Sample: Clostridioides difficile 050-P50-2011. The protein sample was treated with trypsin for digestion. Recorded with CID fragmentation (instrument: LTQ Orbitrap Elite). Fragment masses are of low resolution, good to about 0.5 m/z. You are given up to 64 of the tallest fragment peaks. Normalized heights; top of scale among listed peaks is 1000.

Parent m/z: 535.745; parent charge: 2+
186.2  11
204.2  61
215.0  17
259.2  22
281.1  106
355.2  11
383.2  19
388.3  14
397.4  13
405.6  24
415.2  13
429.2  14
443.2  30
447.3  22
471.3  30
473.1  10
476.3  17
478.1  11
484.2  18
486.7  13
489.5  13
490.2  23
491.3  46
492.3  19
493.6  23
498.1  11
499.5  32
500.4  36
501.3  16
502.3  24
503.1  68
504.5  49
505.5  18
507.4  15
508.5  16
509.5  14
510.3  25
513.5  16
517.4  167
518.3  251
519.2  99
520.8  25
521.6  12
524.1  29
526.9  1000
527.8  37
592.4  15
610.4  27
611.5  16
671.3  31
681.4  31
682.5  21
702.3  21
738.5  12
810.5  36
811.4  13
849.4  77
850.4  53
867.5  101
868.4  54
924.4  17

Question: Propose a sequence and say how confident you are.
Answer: EMEAYKDGK - 99%

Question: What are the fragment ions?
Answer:
ion	m/z
precursor-H2O++	526.9
b7	867.5
b7-H2O	849.4
y2	204.2
b7 isotope	868.4
y7	810.5
y6	681.4
y8++	471.3
b4-H2O	443.2
y5	610.4
y4	447.3
y7 isotope	811.4

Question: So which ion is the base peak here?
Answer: Assignment for m/z 526.9: precursor-H2O++, i.e. the whole peptide after loss of water.

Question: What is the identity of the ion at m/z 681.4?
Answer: m/z 681.4 is assigned as y6, that is, the last 6 residues (AYKDGK), charge 1+.